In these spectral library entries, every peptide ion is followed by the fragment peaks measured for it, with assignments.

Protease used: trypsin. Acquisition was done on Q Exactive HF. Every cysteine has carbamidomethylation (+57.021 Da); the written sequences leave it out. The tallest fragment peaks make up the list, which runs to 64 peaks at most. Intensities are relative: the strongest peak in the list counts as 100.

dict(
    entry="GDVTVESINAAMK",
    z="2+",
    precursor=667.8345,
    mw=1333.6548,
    mzs=[129.102, 359.028, 136.076, 147.113, 863.426, 120.081, 201.123, 355.160, 173.128, 734.385, 143.118, 215.139, 1063.545, 962.496, 373.171, 183.113, 272.123, 171.113, 228.134, 278.152, 242.150, 341.017, 420.226, 239.095, 320.090, 429.088, 915.502, 305.181, 534.269, 349.189, 285.009, 845.414, 454.228, 426.234, 914.501, 647.352, 659.848, 409.208, 460.249, 568.271, 801.413, 874.503, 497.233, 841.180, 457.240, 552.823, 662.490, 445.243],
    intensities=[100, 96, 66, 65, 62, 59, 57, 56, 51, 31, 28, 25, 25, 24, 24, 21, 21, 20, 18, 15, 14, 14, 13, 13, 13, 12, 12, 12, 11, 11, 10, 10, 10, 5, 5, 5, 4, 4, 4, 4, 3, 3, 3, 3, 3, 3, 3, 2],
    assignment=["y1-H2O", "", "", "y1", "y8", "", "", "b4-H2O", "", "y7", "", "", "y10", "y9", "b4", "", "b3", "", "", "y2", "", "", "y4", "", "", "", "", "", "y5", "y3", "", "y8-H2O", "b5-H2O", "", "", "y6", "", "", "", "", "", "", "", "", "", "", "", ""]
)
Confidence in the match: very high

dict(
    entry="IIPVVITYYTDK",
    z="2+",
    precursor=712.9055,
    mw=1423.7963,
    mzs=[169.133, 197.128, 1002.512, 120.081, 136.076, 296.196, 129.102, 903.443, 790.360, 1198.634, 147.113, 227.175, 599.820, 363.187, 159.091, 185.165, 175.119, 526.250, 101.071, 1101.582, 689.312, 409.281, 566.365, 262.139, 233.164, 244.165, 323.206, 265.117, 299.138, 973.580, 434.202, 288.134, 720.322, 971.496, 542.262, 1001.554, 492.317, 381.284, 510.327, 459.260, 655.381, 723.369, 599.283, 335.135, 428.180, 673.390, 915.520, 452.213, 367.196, 389.181, 1149.601, 968.517, 856.402, 838.514, 826.519, 578.367, 874.456, 443.233, 507.733, 985.492, 397.244, 843.458, 885.164, 486.757],
    intensities=[100, 91, 62, 53, 53, 41, 35, 34, 25, 24, 21, 20, 13, 13, 13, 12, 12, 12, 11, 11, 10, 9, 8, 6, 6, 6, 6, 5, 4, 4, 4, 4, 4, 3, 3, 3, 3, 3, 2, 2, 2, 2, 2, 2, 2, 2, 2, 1, 1, 1, 1, 1, 1, 1, 1, 1, 1, 1, 1, 1, 1, 1, 1, 1],
    assignment=["", "", "y8", "", "imm(Y)", "int. PVV", "y1-H2O", "y7", "y6", "y10", "y1", "b2", "y10 2+", "y3", "", "", "", "y4", "", "y9", "y5", "int. IPVV", "", "y2", "", "", "", "", "", "", "", "", "", "", "", "", "", "", "int. PVVIT", "", "", "", "", "", "int. TYY", "int. PVVITY", "", "", "", "", "", "", "", "", "", "", "", "", "", "y8-NH3", "", "", "", ""]
)
Confidence in the match: very high